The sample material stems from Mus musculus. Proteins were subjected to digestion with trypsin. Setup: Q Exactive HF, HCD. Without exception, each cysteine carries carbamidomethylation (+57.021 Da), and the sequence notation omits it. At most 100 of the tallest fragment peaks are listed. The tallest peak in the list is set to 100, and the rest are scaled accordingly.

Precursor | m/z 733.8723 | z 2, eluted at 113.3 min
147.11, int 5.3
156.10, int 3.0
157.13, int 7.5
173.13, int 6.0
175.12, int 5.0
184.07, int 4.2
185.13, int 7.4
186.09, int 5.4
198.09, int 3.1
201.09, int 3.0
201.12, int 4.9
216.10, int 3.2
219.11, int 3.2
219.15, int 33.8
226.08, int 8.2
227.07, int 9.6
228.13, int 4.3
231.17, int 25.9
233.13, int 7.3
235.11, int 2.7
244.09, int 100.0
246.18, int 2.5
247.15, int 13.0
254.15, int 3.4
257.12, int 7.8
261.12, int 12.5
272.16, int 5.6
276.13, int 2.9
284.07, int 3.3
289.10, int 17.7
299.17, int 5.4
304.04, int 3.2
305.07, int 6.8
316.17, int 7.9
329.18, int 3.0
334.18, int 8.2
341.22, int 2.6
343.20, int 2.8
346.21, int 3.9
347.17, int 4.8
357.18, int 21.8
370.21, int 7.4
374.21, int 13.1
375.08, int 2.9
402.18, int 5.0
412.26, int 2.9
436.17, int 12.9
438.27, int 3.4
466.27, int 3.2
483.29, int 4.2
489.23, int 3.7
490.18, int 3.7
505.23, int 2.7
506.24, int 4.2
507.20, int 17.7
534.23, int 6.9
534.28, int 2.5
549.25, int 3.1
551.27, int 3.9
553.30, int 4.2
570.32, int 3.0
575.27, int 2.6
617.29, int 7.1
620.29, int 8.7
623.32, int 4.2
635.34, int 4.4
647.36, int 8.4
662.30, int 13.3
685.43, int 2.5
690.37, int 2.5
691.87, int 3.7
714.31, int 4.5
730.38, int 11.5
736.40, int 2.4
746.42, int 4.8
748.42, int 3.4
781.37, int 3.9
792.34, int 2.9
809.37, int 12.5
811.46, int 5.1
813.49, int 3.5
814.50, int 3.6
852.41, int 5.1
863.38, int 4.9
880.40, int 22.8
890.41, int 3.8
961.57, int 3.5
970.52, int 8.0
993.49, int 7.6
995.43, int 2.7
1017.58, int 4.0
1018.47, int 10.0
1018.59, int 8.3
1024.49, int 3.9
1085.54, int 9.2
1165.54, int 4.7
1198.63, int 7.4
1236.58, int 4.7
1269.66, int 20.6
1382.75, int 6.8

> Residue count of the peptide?
The peptide is 12 residues long.

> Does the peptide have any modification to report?
None.

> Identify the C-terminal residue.
Valine, symbol V.

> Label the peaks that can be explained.
231.17 [y2+]; 244.09 [b2+]; 357.18 [b3+]; 617.29 [b5+]; 730.38 [b6+]; 890.41 [b7+]; 1018.47 [b8+]; 1165.54 [b9+]; 1236.58 [b10+]; 226.08 [b2-H2O+]; 227.07 [b2-NH3+]; 216.10 [a2+]; 329.18 [a3+]; 347.17 [internal-QFA]; 374.21 [internal-LPY]; 402.18 [internal-ICQ]; 436.17 [internal-CQF]; 507.20 [internal-CQFA]; 549.25 [internal-ICQF]; 662.30 [internal-PYICQ]; 809.37 [internal-PYICQF]

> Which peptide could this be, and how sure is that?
{"DQLPYICQFAIV": "firm, 99%"}
Likely also present: VFSLAANLIAIDSHVLCGAVK (3+, m/z 733.41): 147.11 [y1+]; 246.18 [y2+]; 247.15 [b2+]; 334.18 [b3+]; 647.36 [y6+]; 746.42 [y7+]; 970.52 [y9+]; 1085.54 [y10+]; 1198.63 [y11+]; 1269.66 [y12+]; 1382.75 [y13+]